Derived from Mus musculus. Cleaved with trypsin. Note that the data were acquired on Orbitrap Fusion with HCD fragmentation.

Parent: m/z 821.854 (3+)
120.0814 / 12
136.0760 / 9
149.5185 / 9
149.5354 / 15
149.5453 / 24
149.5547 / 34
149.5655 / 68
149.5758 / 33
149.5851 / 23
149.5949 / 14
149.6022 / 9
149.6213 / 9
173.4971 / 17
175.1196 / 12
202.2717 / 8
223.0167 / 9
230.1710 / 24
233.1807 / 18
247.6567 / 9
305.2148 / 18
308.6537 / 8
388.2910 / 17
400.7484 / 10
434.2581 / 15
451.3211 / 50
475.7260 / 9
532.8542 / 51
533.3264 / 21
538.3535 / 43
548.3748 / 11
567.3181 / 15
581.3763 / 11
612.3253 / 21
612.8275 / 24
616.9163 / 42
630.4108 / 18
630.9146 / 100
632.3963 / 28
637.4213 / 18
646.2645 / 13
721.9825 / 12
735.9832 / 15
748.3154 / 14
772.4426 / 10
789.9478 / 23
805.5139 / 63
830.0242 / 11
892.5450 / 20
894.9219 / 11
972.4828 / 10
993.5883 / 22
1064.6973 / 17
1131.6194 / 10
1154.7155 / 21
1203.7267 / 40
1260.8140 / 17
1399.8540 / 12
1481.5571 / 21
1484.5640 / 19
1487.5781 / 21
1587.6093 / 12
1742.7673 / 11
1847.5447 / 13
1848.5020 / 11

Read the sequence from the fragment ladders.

Precursor m/z 821.854, charge 3+, neutral mass 2462.540 Da.

y ladder from the C-terminus, baseline water + proton = 19.018:
y1 451.3211: +432.3033 = K(+304.21)
y2 538.3535: +87.0324 = S
y3 637.4213: +99.0678 = V
y5 805.5139: +168.0926 = a gap that could be A + P
y6 892.5450: +87.0311 = S
y7 993.5883: +101.0433 = T
y9 1203.7267: +210.1384 = a gap that could be L/I + P
y11 1399.8540: +196.1273 = a gap that could be P + V
Mass difference, last y ion to MH+: 1063.69 = a stretch that the mass alone does not identify

b ions read from the N-terminal end; the starting point is a proton (1.007):
b1 434.2581: +433.2508 = E with the terminal +304.21
b2 533.3264: +99.0683 = V
b3 632.3963: +99.0699 = V
b4 1064.6973: +432.3010 = K(+304.21)
b6 1260.8140: +196.1167 = a gap that could be P + V

So far the sequence reads (tmtpro)-EVVK(tmtpro)[196.1167][210.1384]TS[168.0926]VSK(tmtpro), with masses in place of the unread parts.

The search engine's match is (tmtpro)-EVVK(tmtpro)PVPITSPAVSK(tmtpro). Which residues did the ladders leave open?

196.1167: PV, 196.121 by calculation
210.1384: PI, 210.137 by calculation
168.0926: PA, 168.090 by calculation
The peptide's calculated mass is 2462.529 Da.

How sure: 0.99
Annotation:
  451.3211 y1
  538.3535 y2
  637.4213 y3
  805.5139 y5
  892.5450 y6
  993.5883 y7
  1203.7267 y9
  1399.8540 y11
  434.2581 b1
  533.3264 b2
  632.3963 b3
  1064.6973 b4
  532.8542 b4++
  581.3763 b5++
  1260.8140 b6
  630.9146 b6++
  735.9832 b8++
  830.0242 b10++
  567.3181 int. PITSPA
  305.2148 intact tag